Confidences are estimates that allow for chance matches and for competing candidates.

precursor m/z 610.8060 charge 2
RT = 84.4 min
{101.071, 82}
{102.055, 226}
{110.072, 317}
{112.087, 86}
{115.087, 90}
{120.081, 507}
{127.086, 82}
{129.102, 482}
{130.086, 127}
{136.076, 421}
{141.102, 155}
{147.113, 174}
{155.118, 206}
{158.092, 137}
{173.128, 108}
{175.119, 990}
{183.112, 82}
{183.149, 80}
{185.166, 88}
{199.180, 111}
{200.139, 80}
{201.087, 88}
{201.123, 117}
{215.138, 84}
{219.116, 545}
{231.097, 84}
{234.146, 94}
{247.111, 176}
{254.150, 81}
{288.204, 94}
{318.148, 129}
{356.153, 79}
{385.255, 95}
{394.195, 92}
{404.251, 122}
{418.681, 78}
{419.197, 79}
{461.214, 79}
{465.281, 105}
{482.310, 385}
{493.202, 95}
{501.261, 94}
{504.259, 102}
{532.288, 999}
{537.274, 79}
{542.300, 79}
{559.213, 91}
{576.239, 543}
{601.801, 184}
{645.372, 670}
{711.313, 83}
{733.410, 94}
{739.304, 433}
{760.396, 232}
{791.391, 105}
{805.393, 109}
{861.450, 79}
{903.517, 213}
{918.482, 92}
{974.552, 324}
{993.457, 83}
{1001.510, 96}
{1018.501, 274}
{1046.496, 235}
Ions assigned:
- 532.29: y8^2
- 175.12: y1
- 645.37: y5
- 576.24: b4
- 120.08: imm. F
- 739.30: b5
- 136.08: imm. Y
- 482.31: y4
- 1018.50: a8
- 1046.50: b8
- 760.40: y6
- 102.06: imm. E
- 601.80: parent-H2O^2
- 158.09: y1-NH3
- 465.28: y4-NH3
- 385.26: y3
- 288.20: y2
- 559.21: b4-NH3
- 112.09: imm. R-NH3
- 711.31: a5
- 461.21: b3
- 418.68: b6^2
Match: (+27.99)-EFRDYPPLR (leaning, 75%)
Precursor neutral mass: 1219.597 Da

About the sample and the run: Taxon: Mus musculus. Sample details: genotype: wild type; material: skeletal muscle; extract: integral membrane fraction (carbonate-extracted); time: adult. Proteins were digested with trypsin.